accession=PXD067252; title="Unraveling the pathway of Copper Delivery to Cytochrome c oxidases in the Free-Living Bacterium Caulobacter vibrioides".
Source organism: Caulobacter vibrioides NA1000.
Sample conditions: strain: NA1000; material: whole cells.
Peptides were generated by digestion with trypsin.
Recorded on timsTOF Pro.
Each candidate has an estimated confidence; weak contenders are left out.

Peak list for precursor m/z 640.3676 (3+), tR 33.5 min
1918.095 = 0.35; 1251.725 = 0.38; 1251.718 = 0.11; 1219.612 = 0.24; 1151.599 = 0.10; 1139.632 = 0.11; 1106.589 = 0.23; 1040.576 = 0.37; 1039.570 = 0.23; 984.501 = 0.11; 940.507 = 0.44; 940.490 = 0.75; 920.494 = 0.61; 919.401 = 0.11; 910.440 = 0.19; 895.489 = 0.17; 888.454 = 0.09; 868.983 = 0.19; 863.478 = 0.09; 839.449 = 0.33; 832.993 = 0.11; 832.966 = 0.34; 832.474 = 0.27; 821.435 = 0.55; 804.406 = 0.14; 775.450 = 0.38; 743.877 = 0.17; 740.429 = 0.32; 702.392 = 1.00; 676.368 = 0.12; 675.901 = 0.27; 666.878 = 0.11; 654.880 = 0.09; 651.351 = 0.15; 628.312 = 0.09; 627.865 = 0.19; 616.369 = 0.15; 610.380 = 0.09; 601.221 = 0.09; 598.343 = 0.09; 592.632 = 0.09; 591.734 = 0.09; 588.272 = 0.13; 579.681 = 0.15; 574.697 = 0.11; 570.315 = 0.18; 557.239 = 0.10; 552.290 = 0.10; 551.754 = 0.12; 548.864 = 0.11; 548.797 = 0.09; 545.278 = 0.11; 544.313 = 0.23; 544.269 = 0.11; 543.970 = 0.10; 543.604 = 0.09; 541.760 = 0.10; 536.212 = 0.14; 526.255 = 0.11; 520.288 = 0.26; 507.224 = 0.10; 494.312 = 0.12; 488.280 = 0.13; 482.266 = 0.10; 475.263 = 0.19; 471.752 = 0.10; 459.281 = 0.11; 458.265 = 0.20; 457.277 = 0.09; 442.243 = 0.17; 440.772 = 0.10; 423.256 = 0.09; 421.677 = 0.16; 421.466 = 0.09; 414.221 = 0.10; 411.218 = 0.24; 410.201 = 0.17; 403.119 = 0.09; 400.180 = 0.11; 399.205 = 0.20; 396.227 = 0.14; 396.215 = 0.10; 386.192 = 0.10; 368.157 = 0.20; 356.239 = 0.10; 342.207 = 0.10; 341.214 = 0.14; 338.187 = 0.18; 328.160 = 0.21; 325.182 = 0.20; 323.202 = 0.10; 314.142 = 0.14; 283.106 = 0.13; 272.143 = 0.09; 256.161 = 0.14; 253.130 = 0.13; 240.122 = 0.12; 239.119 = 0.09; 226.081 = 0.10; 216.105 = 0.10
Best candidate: LAANAQVLVVTHSAQVAAR - 0.99
PTMs: none; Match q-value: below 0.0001; Protein match: DNA repair protein RecN (CCNA_02062, A0A0H3C835); Protein positions: 493-511; Species: Caulobacter vibrioides; Precursor neutral mass: 1918.081 Da
Interpreted peaks:
m/z 544.31: y5
m/z 702.39: y7
m/z 839.45: y8
m/z 940.49: y9
m/z 1039.57: y10
m/z 520.29: y10++
m/z 1251.72: y12
m/z 675.90: y13++
m/z 775.45: y15++
m/z 832.47: y16++
m/z 256.16: b3
m/z 821.44: y8-H2O
m/z 411.22: y8-H2O++
m/z 651.35: b7-NH3
m/z 328.16: int AANA